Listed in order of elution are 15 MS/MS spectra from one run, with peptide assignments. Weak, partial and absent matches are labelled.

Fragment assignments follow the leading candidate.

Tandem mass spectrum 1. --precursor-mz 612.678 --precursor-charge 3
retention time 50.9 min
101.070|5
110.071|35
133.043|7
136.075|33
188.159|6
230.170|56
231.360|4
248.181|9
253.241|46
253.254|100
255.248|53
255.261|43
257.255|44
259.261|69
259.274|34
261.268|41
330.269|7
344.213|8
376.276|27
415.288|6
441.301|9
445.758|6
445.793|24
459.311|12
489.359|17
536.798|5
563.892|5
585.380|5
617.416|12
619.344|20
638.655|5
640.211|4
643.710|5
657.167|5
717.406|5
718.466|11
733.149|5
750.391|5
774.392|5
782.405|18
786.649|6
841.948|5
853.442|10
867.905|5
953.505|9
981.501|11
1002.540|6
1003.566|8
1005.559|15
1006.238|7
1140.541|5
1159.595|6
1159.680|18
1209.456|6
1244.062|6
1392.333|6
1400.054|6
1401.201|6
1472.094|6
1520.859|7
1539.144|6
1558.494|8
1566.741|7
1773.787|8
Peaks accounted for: 230.170: tag ion, 110.071: immonium H, 136.075: immonium Y, 376.276: y1, 619.344: b3, 782.405: b4, 489.359: y2, 459.311: b2, 617.416: y3, 718.466: y4, 981.501: b6, 853.442: b5, 953.505: a6, 441.301: b2-H2O, 330.269: a1, 133.043: immonium C(cam), 101.070: immonium Q
Sequence: K[TMT6plex]TC[Carbamidomethyl]YAQHTQIK[TMT6plex] [high, 99%]
Elemental formula: C75[13C]8H136N20[15N]2O22S; Matched intensity: 30%; Backbone bonds with an ion: 9 of 10; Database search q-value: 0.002; Residues whose order the peaks leave open: K1-T2

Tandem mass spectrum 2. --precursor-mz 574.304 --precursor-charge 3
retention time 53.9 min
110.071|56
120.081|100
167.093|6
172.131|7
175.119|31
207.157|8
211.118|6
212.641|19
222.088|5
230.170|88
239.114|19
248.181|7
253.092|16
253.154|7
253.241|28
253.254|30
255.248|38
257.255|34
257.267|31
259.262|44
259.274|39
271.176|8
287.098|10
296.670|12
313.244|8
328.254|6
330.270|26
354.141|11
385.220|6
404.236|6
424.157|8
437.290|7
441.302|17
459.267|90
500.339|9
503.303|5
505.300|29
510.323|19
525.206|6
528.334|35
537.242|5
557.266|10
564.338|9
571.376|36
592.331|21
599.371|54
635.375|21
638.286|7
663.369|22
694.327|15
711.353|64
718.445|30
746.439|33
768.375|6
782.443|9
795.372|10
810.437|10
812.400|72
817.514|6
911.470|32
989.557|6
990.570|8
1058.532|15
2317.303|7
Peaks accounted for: 120.081: immonium F, 459.267: y4, 230.170: tag ion, 812.400: y7, 711.353: y6, 110.071: immonium H, 599.371: b4-CH4SO, 528.334: b3-CH4SO, 746.439: b5-CH4SO, 911.470: y8, 175.119: y1, 505.300: b2, 330.270: a1, 663.369: b4, 592.331: b3, 635.375: a4, 239.114: int. TH, 441.302: b2-CH4SO, 253.092: int. HD, 694.327: y6-NH3, 1058.532: y9, 296.670: b3 2+, 354.141: int. THD, 810.437: b5, 795.372: y7-NH3, 287.098: int. DGN, 557.266: y5-NH3, 782.443: a5, 564.338: a3, 424.157: int. HDGN, 271.176: y2-NH3, 253.154: b2 2+, 211.118: int. TH-CO, 385.220: y3-NH3
Sequence: K[TMT6plex]M[Oxidation]SAFVTHDGNLR [low, 60%] or [TMT6plex]-KM[Oxidation]SAFVTHDGNLR [very low, 35%]

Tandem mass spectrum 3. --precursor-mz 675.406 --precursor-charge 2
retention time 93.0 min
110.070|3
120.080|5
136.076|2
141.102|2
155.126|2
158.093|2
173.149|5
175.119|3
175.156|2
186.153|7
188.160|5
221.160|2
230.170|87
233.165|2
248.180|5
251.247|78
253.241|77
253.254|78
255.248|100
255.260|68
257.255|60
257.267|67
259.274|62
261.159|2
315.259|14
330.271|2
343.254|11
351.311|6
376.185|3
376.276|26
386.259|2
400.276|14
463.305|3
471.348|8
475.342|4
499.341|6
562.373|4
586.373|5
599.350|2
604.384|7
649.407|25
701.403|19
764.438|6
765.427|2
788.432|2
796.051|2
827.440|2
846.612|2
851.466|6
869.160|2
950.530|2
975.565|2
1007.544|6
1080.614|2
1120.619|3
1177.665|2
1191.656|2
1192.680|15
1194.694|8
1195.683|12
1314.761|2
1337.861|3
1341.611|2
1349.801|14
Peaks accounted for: 230.170: tag ion, 376.276: y1, 649.407: y4, 701.403: b5, 400.276: b2, 315.259: a1, 1349.801: p, 343.254: b1, 471.348: a3, 851.466: y6, 764.438: y5, 499.341: b3, 1007.544: y8, 586.373: b4, 475.342: y2, 562.373: y3, 950.530: y7, 788.432: b6
Sequence: [TMT6plex]-LGVSN[Deamidated]SSVK[TMT6plex] [high, 99%]
Elemental formula: C53[13C]8H106N12[15N]2O19; Matched intensity: 26%; Backbone bonds with an ion: 8 of 8; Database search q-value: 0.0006; Residues whose order the peaks leave open: none

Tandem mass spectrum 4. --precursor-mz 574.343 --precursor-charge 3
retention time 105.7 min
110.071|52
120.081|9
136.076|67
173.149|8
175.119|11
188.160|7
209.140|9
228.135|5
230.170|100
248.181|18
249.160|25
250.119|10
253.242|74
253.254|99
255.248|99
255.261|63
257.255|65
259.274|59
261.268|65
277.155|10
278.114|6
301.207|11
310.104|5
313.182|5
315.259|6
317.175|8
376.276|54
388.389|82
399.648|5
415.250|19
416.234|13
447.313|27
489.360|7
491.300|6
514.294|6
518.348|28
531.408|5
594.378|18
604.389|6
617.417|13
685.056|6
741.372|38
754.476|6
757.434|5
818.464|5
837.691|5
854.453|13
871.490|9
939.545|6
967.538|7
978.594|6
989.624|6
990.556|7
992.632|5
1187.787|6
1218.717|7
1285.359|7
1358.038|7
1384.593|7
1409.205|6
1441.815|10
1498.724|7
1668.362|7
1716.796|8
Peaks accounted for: 230.170: tag ion, 376.276: y1, 110.071: immonium H, 741.372: b5, 518.348: y3, 447.313: y2, 415.250: b2, 854.453: b6, 617.417: y4, 301.207: b1, 967.538: b7, 754.476: y5, 939.545: a7
Sequence: [TMT6plex]-ANPNN[Deamidated]LLHVAAK[TMT6plex] [low, 50%] or [TMT6plex]-AN[Deamidated]PNNLLHVAAK[TMT6plex] [very low, 30%] or [TMT6plex]-ANPN[Deamidated]NLLHVAAK[TMT6plex] [very low, 15%]

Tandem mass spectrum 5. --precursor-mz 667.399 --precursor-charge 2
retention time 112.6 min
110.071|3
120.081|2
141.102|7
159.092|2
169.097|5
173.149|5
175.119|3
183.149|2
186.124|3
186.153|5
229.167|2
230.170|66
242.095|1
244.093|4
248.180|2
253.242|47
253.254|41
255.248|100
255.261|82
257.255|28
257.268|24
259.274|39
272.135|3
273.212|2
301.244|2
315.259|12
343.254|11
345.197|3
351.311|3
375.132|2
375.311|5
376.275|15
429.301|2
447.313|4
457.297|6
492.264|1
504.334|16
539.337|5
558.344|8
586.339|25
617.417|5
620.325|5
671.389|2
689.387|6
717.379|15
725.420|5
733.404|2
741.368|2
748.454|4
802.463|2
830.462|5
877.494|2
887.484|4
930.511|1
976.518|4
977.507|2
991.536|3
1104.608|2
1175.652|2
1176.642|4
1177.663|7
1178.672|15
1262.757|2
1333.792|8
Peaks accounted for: 230.170: tag ion, 586.339: b3, 504.334: y3, 717.379: b4, 376.275: y1, 315.259: a1, 343.254: b1, 558.344: a3, 1333.792: p, 457.297: b2, 689.387: a4, 830.462: b5, 617.417: y4, 887.484: b6, 447.313: y2, 748.454: y5, 991.536: y7, 877.494: y6, 429.301: a2, 802.463: a5
Sequence: [TMT6plex]-LNEMIGAK[TMT6plex] [high, 99%]
Elemental formula: C53[13C]8H106N12[15N]2O16S; Matched intensity: 31%; Backbone bonds with an ion: 7 of 7; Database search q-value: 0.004; Residues whose order the peaks leave open: none

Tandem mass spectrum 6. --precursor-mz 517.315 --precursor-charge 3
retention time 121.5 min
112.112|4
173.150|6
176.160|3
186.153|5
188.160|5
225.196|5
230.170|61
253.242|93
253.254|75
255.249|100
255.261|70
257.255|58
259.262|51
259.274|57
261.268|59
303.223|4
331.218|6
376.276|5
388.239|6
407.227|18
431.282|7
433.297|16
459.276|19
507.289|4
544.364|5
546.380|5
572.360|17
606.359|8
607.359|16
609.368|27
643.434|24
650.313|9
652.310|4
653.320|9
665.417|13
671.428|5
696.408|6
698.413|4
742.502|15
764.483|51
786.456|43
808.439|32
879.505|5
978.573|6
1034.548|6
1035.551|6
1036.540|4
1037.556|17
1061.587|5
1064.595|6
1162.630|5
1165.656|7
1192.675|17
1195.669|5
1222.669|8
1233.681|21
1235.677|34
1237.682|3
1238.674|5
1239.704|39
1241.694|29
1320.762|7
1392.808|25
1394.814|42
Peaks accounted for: 230.170: tag ion, 808.439: b6, 643.434: y4, 459.276: b3, 572.360: b4, 433.297: y2, 742.502: y5, 431.282: a3, 331.218: b1, 388.239: b2, 978.573: y7, 671.428: b5, 376.276: y1, 879.505: y6, 544.364: a4, 546.380: y3, 303.223: a1
Sequence: [TMT6plex]-TGAIVDVPIGK[TMT6plex] with a sodium ion in place of a proton (+21.982 Da) (unlocalised) [low, 40%]

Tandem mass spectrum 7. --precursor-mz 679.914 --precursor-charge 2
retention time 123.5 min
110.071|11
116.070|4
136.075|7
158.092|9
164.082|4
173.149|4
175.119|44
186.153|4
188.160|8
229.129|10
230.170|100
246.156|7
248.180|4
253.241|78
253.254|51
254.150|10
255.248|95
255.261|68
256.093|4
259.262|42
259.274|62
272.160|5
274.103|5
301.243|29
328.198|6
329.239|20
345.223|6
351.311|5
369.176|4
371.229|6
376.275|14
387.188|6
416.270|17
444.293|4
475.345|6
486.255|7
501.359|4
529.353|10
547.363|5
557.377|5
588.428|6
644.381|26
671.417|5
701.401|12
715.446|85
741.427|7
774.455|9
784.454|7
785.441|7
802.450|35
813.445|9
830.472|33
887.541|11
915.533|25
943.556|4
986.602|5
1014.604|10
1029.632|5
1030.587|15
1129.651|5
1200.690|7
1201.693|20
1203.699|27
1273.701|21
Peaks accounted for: 230.170: tag ion, 715.446: y7, 175.119: y1, 802.450: b6, 830.472: y8, 301.243: a1, 644.381: b4, 915.533: b7, 329.239: b1, 416.270: b2, 1030.587: y10, 701.401: b5, 887.541: a7, 229.129: y2-NH3, 1014.604: b8, 529.353: b3, 254.150: int. GTL-H2O, 158.092: y1-NH3, 774.455: a6, 813.445: y8-NH3, 246.156: y2, 371.229: int. GTLV, 345.223: y3, 328.198: y3-NH3, 387.188: int. LN[Deamidated]GT, 274.103: int. N[Deamidated]GT, 986.602: a8, 557.377: y5, 272.160: int. GTL, 444.293: y4, 256.093: int. N[Deamidated]GT-H2O, 501.359: a3, 943.556: y9
Sequence: [TMT6plex]-VSLN[Deamidated]GTLVVAR [high, 99%]
Elemental formula: C57[13C]4H108N15[15N]O18; Matched intensity: 50%; Backbone bonds with an ion: 10 of 10; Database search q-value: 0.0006; Residues whose order the peaks leave open: none

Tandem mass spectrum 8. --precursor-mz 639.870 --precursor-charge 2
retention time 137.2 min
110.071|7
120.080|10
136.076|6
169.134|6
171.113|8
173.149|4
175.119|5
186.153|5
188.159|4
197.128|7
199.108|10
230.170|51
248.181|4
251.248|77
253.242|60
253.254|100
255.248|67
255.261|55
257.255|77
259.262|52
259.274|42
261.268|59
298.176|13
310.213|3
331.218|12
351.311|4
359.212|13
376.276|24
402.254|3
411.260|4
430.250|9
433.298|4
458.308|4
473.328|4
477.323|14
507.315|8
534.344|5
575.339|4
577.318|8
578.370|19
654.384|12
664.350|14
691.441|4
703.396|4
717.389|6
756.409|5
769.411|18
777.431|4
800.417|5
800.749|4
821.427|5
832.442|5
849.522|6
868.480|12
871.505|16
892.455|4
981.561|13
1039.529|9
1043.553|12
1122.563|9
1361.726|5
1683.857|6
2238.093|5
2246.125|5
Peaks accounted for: 230.170: tag ion, 376.276: y1, 769.411: y4, 298.176: b3, 981.561: y6, 654.384: y3, 868.480: y5, 199.108: b2, 120.080: immonium F, 171.113: a2, 507.315: y2, 411.260: b4
Sequence: TPVLVDFMK[TMT6plex] [fairly high, 90%]
Elemental formula: C57[13C]4H100N11[15N]O15S; Matched intensity: 17%; Backbone bonds with an ion: 7 of 8; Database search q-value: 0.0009; Residues whose order the peaks leave open: T1-P2

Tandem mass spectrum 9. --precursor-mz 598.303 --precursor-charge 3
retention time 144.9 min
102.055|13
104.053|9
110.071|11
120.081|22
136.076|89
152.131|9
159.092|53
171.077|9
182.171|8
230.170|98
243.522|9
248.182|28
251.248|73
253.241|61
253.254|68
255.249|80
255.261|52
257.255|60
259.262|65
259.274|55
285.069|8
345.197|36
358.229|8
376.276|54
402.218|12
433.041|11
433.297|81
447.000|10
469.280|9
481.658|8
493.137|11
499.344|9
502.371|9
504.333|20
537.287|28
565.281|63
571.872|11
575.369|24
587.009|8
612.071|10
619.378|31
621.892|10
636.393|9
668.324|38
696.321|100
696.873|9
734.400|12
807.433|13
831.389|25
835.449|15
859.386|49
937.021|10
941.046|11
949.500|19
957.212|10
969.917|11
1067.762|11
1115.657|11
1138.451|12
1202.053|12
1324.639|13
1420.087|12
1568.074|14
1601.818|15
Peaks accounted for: 696.321: b4, 230.170: tag ion, 136.076: immonium Y, 433.297: y2, 565.281: b3, 376.276: y1, 159.092: immonium W, 859.386: b5, 668.324: a4, 345.197: b1, 619.378: y3, 537.287: a3, 831.389: a5, 835.449: y5, 734.400: y4, 402.218: b2, 104.053: immonium M
Sequence: [TMT6plex]-N[Deamidated]GYMYVTDWGK[TMT6plex] [high, 99%]
Elemental formula: C77[13C]8H123N15[15N]2O23S; Matched intensity: 45%; Backbone bonds with an ion: 10 of 10; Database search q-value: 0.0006; Residues whose order the peaks leave open: none

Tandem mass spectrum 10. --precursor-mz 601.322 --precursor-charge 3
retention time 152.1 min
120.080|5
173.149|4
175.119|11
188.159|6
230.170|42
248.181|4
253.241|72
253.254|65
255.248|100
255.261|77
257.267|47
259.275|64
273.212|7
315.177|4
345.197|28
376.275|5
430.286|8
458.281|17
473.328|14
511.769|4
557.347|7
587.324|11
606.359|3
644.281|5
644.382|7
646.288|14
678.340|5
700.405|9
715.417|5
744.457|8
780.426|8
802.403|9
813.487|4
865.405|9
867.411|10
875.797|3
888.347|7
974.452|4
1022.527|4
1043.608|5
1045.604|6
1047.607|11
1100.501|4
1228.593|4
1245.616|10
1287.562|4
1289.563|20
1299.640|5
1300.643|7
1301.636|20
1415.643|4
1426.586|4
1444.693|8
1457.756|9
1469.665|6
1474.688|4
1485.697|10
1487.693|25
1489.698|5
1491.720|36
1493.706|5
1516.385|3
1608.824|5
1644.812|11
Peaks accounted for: 230.170: tag ion, 345.197: b1, 458.281: b2, 473.328: y2, 1245.616: y9, 1457.756: y11, 430.286: a2, 780.426: y4, 644.382: b4, 557.347: b3, 376.275: y1, 715.417: b5, 120.080: immonium F, 974.452: y6, 1228.593: y9-NH3, 1022.527: b8
Sequence: [TMT6plex]-DLVSAIGDFC[Carbamidomethyl]PK[TMT6plex] and a sodium ion in place of a proton (+21.982 Da), position not fixed by the fragments [low, 40%]

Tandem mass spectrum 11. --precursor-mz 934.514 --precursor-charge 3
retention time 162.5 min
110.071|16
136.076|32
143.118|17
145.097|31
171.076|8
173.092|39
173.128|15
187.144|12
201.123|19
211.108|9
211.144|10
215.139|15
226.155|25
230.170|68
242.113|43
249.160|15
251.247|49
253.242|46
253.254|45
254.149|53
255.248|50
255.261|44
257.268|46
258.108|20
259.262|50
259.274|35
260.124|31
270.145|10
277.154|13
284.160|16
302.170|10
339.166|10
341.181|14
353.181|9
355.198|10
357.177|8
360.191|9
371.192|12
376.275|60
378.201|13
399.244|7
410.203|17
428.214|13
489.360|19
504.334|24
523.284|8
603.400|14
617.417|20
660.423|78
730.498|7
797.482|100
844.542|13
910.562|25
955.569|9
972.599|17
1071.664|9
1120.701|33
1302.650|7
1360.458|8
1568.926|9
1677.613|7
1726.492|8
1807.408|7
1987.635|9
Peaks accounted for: 797.482: y5, 660.423: y4, 230.170: tag ion, 376.275: y1, 242.113: b3-H2O, 173.092: b2, 1120.701: y8, 136.076: immonium Y, 145.097: a2, 260.124: b3, 910.562: y6, 489.360: y2, 284.160: int. SLT-H2O, 110.071: immonium H, 603.400: y3, 378.201: int. YLT, 355.198: b4-H2O, 302.170: int. SLT, 360.191: int. YLT-H2O, 399.244: y5 2+
Sequence: TASLTSSVYLTLSENNPLIHGNLK[TMT6plex] [fairly high, 90%]
Elemental formula: C121[13C]4H206N31[15N]O40; Matched intensity: 44%; Backbone bonds with an ion: 9 of 23; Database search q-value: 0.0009; Residues whose order the peaks leave open: T1-A2, L4-N16, P17-L18

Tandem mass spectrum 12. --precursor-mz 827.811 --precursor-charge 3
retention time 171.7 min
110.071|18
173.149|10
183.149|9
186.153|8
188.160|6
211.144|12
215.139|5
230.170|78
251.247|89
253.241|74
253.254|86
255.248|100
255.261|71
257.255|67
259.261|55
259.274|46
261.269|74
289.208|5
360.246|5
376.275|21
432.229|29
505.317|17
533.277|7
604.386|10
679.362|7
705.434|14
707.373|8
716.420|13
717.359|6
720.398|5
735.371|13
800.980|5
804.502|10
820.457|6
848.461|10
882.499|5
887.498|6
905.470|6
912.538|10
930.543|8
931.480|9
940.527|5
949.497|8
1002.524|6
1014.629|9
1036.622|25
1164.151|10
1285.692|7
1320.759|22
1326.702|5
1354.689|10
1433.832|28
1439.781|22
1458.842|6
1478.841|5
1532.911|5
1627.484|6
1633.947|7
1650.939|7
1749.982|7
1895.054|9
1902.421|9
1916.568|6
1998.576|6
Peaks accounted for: none made
Sequence: not identified

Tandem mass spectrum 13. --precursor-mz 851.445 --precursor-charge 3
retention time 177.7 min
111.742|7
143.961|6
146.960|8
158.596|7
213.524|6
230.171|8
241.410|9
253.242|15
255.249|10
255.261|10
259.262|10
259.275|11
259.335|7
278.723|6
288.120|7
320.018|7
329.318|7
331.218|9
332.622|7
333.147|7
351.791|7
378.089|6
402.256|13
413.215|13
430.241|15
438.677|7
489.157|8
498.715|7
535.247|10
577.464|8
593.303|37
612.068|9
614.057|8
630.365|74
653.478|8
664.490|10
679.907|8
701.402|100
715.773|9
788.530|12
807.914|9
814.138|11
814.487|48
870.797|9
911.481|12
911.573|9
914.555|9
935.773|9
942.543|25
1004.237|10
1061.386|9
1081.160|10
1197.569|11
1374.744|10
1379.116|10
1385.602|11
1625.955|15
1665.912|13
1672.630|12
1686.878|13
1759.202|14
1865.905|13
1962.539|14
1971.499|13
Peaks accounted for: 701.402: b5, 630.365: b4, 814.487: b6, 593.303: y5, 942.543: b7, 430.241: y4, 402.256: b2, 413.215: y4-NH3, 331.218: b1, 914.555: a7, 230.171: tag ion
Sequence: [TMT6plex]-TALDAIQILGGN[Deamidated]GYINDYPTGR [medium, 75%] or [TMT6plex]-TALDAIQILGGNGYIN[Deamidated]DYPTGR [very low, 10%]

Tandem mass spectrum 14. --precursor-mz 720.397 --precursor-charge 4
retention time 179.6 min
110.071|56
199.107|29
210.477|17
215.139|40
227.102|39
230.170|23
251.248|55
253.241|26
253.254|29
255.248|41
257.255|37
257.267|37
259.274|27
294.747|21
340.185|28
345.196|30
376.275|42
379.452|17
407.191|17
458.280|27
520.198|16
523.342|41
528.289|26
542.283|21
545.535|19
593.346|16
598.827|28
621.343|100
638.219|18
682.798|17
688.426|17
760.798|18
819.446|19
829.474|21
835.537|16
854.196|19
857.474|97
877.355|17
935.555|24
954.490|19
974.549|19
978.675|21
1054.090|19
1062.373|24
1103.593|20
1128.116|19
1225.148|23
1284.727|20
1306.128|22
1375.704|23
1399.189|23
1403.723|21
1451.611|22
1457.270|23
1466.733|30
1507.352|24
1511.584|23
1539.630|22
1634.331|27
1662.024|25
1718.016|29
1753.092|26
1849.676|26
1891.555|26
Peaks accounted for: 621.343: b3, 857.474: b5, 110.071: immonium H, 376.275: y1, 523.342: y2, 345.196: b1, 598.827: b8 2+, 340.185: int. PEL, 458.280: b2, 230.170: tag ion, 542.283: b7 2+, 829.474: a5, 593.346: a3
Sequence: [TMT6plex]-DIYVHPELFSVEN[Deamidated]GLLTPTFK[TMT6plex] [medium, 80%]

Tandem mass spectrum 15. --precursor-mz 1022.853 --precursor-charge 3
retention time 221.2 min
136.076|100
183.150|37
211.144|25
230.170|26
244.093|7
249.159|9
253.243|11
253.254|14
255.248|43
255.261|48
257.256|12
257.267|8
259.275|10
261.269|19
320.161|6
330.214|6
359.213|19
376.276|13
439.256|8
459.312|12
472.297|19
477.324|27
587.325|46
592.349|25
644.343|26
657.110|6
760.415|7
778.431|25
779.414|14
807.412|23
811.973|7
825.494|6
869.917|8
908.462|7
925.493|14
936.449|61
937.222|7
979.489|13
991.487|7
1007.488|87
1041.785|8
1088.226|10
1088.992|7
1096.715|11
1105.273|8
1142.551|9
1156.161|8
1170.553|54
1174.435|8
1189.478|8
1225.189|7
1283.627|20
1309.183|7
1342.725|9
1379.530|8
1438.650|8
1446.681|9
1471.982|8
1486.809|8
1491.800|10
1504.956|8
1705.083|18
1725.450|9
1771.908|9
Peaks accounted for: 136.076: immonium Y, 1007.488: b7, 936.449: b6, 1170.553: b8, 587.325: b3, 183.150: int. PL-CO, 477.324: y2, 644.343: b4, 230.170: tag ion, 592.349: y3, 778.431: y4, 211.144: int. PL, 807.412: b5, 1283.627: b9, 359.213: b1, 472.297: b2, 779.414: a5, 925.493: y5, 376.276: y1, 979.489: a7, 459.312: y2-H2O, 1491.800: y10, 1142.551: a8, 1446.681: b10, 439.256: int. PLLD, 760.415: y4-H2O, 244.093: int. DQ, 908.462: y5-NH3
Sequence: [TMT6plex]-EIN[Deamidated]GYEAYLYEPLLDQFWDTK[TMT6plex] [high, 99%]
Elemental formula: C139[13C]8H210N26[15N]2O43; Matched intensity: 65%; Backbone bonds with an ion: 16 of 20; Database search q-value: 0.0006; Residues whose order the peaks leave open: P12-Q16

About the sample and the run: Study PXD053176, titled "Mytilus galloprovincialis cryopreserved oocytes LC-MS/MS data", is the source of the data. Biological source: Mytilus galloprovincialis. Sample conditions: material: oocytes; multiplexed conditions: seawater control, DMSO 1.5 M, ethylene glycol 1.5 M, each cryoprotectant with flash freezing or monitored slow freezing; fraction: 5. The enzyme used for digestion was trypsin. Data acquired on LTQ Orbitrap Elite.